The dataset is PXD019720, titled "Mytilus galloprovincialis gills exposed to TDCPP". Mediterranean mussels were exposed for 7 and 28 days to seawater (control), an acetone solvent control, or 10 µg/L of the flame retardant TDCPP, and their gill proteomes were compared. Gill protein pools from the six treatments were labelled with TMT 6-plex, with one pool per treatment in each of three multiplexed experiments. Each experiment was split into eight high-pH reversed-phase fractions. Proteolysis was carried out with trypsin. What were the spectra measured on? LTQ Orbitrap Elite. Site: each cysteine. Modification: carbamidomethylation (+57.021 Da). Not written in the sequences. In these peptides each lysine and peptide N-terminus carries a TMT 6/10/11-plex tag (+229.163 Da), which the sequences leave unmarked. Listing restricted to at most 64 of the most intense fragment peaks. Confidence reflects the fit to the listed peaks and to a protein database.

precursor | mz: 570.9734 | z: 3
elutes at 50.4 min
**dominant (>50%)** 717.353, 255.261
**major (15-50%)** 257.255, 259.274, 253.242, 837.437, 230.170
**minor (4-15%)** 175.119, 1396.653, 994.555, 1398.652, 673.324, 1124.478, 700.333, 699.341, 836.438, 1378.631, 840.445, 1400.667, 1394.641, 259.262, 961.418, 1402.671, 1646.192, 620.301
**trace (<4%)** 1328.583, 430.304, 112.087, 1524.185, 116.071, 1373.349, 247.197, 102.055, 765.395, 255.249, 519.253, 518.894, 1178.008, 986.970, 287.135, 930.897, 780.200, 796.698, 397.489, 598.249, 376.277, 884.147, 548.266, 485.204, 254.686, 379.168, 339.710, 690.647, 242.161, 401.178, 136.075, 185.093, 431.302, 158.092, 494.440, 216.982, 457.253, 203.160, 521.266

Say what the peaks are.
175.119 [y1] | 519.253 [y4] | 620.301 [y5] | 717.353 [y6] | 961.418 [y8] | 1124.478 [y9] | 994.555 [b4] | 158.092 [y1-17] | 287.135 [y2-17] | 401.178 [y3-17] | 699.341 [y6-18] | 700.333 [y6-17] | 102.055 [imm. E] | 112.087 [imm. R-17] | 136.075 [imm. Y] | 230.170 [whole tag]

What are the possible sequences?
{"KYEDPTTNER": "very high, 99%"}